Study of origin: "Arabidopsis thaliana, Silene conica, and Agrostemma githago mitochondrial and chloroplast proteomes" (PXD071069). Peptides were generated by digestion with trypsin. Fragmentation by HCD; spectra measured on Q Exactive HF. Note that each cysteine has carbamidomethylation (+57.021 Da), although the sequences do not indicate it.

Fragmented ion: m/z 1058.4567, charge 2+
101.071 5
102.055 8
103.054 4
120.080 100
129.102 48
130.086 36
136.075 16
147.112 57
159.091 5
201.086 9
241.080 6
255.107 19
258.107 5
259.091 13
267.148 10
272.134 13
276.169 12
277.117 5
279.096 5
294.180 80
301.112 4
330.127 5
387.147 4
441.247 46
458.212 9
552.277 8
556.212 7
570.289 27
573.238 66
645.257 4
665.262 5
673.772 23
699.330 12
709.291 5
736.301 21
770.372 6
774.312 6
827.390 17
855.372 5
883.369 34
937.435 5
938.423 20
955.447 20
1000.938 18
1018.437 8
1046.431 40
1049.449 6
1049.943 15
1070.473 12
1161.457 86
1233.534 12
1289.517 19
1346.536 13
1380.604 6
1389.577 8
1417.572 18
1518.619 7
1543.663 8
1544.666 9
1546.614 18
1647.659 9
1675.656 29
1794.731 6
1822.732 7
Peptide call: DRWDYFYDQGAEEFFK (confidence 99%)
Mods: none | Precursor error: -1.0 ppm | Intensity explained: 98% | Neutral mass: 2114.899 Da | Stretches of unproven order: none
Matched peaks:
101.071 5 immonium Q
102.055 8 immonium E
103.054 4 ?
120.080 100 immonium F
129.102 48 y1-H2O
130.086 36 y1-NH3
136.075 16 immonium Y
147.112 57 y1
159.091 5 immonium W
201.086 9 int(AE)
241.080 6 int(EE-H2O)
255.107 19 b2-NH3
258.107 5 int(GAE)
259.091 13 int(EE)
267.148 10 ?
272.134 13 b2
276.169 12 y2-H2O
277.117 5 int(EF)
279.096 5 int(DY)
294.180 80 y2
301.112 4 int(DQG)
330.127 5 int(AEE)
387.147 4 int(GAEE)
441.247 46 y3
458.212 9 b3
552.277 8 y4-H2O
556.212 7 b4-NH3
570.289 27 y4
573.238 66 b4
645.257 4 b9^2
665.262 5 b10-NH3^2
673.772 23 b10^2
699.330 12 y5
709.291 5 b11^2
736.301 21 b5
770.372 6 y6
774.312 6 ?
827.390 17 y7
855.372 5 a6
883.369 34 b6
937.435 5 y8-H2O
938.423 20 y8-NH3
955.447 20 y8
1000.938 18 y15^2
1018.437 8 a7
1046.431 40 b7
1049.449 6 parent-H2O^2
1049.943 15 parent-NH3^2
1070.473 12 y9
1161.457 86 b8
1233.534 12 y10
1289.517 19 b9
1346.536 13 b10
1380.604 6 y11
1389.577 8 a11
1417.572 18 b11
1518.619 7 a12
1543.663 8 y12
1544.666 9 y12 13C
1546.614 18 b12
1647.659 9 a13
1675.656 29 b13
1794.731 6 a14
1822.732 7 b14